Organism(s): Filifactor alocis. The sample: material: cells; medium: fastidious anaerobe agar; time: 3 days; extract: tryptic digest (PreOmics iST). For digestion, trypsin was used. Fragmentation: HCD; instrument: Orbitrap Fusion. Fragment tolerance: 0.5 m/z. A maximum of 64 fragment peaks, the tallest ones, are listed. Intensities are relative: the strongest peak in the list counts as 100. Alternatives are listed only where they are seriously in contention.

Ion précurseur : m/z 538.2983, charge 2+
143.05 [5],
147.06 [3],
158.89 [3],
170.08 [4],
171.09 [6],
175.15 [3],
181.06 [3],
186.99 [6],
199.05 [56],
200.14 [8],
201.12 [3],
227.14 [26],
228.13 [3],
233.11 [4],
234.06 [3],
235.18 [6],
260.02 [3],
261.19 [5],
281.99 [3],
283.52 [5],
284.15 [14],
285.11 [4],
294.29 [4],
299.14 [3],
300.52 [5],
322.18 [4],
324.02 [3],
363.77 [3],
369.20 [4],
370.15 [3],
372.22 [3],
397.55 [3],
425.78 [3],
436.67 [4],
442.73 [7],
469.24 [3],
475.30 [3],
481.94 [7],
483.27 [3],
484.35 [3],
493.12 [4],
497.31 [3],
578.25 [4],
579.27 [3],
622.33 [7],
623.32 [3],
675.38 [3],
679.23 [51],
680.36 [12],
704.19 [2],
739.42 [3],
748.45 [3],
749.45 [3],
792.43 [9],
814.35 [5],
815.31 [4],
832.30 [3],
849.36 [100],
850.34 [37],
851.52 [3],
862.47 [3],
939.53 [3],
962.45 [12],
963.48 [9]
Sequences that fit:
* ILGIGENGFR (secure)
Mods: none
Chemical formula: C48H78N14O14
Calculated mass: 1074.5822 Da
Explained intensity: 65%
Cleavages seen: 8 of 9
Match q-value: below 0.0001
Residues the ladder does not order: N7-G8
Fragment annotation: 175.15 y1, 199.05 a2, 227.14 b2, 284.15 b3, 322.18 y2, 369.20 a4, 493.12 y4, 622.33 y5, 623.32 y5 isotope, 679.23 y6, 792.43 y7, 832.30 y8-NH3, 849.36 y8, 850.34 y8 isotope, 962.45 y9, 963.48 y9 isotope